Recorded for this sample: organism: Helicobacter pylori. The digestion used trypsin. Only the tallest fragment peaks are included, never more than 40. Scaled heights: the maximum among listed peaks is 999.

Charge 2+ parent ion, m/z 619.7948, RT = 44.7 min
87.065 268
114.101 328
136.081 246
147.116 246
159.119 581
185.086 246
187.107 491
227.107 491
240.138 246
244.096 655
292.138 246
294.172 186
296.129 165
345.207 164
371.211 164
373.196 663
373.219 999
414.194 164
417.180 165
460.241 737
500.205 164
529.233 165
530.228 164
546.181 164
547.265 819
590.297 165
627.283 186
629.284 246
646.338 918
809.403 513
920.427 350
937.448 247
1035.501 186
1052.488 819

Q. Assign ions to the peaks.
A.
187.107: b(2)
460.241: y(4)
547.265: y(5)
646.338: y(6)
809.403: y(7)
920.427: y(8)-NH3
937.448: y(8)
1052.488: y(9)

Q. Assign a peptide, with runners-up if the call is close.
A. SVDQYVSSPEK
Estimated probability: 99%
Alternatives: none